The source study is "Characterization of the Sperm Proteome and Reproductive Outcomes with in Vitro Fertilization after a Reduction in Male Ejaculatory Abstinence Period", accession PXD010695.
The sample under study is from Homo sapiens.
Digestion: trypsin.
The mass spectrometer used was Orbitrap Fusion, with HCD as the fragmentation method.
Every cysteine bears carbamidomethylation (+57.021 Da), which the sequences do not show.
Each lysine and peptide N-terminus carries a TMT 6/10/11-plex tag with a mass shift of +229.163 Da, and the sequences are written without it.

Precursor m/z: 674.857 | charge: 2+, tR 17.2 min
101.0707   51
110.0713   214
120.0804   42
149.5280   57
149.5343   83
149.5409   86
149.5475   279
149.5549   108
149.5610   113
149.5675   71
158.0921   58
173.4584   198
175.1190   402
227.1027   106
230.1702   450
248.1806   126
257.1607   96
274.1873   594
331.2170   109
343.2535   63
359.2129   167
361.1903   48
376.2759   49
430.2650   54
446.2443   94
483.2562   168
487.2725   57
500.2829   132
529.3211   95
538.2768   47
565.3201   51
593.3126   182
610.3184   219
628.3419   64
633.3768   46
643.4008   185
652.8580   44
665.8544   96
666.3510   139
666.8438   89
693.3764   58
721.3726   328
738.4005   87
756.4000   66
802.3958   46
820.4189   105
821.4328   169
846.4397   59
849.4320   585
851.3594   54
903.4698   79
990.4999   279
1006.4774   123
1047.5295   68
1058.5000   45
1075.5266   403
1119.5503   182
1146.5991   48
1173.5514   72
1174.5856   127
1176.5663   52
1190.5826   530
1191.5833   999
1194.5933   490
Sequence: ESFQQPEVR - 99%
PTMs: only the fixed ones | Molecular formula: C56[13C]4H94N15[15N]O19 | Intensity explained: 51% | Bond coverage: 7 of 8 | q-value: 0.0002 | Protein match: NAD-capped RNA hydrolase NUDT12 (NUDT12, Q9BQG2) | Residues: 167-175 | Order taken from the database: P6-E7
Fragment assignments:
101.0707 imm(Q)
120.0804 imm(F)
158.0921 y1-17
175.1190 y1
227.1027 PE internal
230.1702 intact tag
257.1607 y2-17
274.1873 y2
331.2170 a1
359.2129 b1
446.2443 b2
483.2562 y4-17
500.2829 y4
565.3201 a3
593.3126 b3
628.3419 y5
665.8544 precursor-18^2+
666.3510 precursor-18^2+ 13C
693.3764 a4
721.3726 b4
756.4000 y6
821.4328 a5
849.4320 b5
903.4698 y7
990.4999 y8
1047.5295 a7
1058.5000 b7-17
1075.5266 b7
1146.5991 a8
1174.5856 b8